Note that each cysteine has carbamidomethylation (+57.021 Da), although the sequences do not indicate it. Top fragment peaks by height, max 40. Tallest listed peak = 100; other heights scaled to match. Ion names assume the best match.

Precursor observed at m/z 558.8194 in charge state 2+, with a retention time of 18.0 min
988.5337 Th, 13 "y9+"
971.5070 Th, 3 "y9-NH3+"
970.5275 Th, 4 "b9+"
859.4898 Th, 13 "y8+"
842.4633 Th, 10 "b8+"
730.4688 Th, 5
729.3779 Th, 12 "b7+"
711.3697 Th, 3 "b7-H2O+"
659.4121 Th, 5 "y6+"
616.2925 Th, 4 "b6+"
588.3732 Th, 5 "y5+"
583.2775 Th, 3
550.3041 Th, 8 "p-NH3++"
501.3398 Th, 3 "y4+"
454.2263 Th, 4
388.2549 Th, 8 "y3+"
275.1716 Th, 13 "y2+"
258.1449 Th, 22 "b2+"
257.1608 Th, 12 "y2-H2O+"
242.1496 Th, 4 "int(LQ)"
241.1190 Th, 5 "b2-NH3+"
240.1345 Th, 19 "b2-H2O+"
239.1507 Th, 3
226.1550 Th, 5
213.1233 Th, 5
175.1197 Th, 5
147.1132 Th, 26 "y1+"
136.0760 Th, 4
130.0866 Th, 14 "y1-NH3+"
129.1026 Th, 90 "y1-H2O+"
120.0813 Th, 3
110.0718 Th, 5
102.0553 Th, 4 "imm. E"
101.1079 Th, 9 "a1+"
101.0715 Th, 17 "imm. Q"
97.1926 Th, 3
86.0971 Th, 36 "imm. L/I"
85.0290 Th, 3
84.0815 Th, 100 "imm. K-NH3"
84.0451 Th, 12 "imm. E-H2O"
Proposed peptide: KEEAASLLQK - 99%
PTMs: none
Formula: C48H85N13O17
Theoretical neutral mass: 1115.6186 Da
Precursor error: +5.0 ppm
Share of listed intensity explained: 91%
Order not shown by the fragments: E3-A4

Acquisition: enzyme=trypsin. The data come from Q Exactive HF.